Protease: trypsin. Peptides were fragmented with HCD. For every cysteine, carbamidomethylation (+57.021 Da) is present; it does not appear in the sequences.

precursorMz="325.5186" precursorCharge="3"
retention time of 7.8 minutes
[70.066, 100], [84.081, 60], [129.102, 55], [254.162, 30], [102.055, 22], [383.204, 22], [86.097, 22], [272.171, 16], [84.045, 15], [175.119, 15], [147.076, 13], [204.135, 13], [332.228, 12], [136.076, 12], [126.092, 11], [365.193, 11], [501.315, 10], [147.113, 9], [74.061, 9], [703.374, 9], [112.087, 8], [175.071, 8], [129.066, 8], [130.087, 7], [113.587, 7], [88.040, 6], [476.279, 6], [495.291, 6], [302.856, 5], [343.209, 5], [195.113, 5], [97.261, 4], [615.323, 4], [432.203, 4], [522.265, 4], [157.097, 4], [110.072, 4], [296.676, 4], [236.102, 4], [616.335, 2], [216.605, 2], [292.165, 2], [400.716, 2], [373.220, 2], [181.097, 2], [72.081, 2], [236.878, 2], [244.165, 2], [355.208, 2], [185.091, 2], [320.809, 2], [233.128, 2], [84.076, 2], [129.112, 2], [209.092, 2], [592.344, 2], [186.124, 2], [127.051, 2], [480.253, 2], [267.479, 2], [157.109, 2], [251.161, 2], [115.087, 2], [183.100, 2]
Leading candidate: RPEPYKGK [firm]
PTMs: none; Elemental formula: C44H71N13O12; Calculated mass: 973.5345 Da; Error: -0.6 ppm; Matched intensity: 68%; Bond coverage: 6 of 7; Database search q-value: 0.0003; Order not fixed by the main ion series: R1-P2
Fragment annotation: 70.07 [imm. P], 84.08 [imm. K-NH3], 129.10 [y(1)-H2O], 254.16 [b(2)], 102.06 [imm. E], 383.20 [b(3)], 84.05 [imm. E-H2O], 204.14 [y(2)], 332.23 [y(3)], 136.08 [imm. Y], 365.19 [b(3)-H2O], 147.11 [y(1)], 74.06 [y(1)++], 703.37 [y(6)-H2O], 112.09 [imm. R-NH3], 130.09 [y(1)-NH3], 495.29 [y(4)], 296.68 [y(5)++], 292.17 [internal YK], 400.72 [y(7)-H2O++], 355.21 [a(3)], 129.11 [a(1)], 592.34 [y(5)], 186.12 [y(2)-H2O], 480.25 [b(4)], 183.10 [b(3)-H2O++]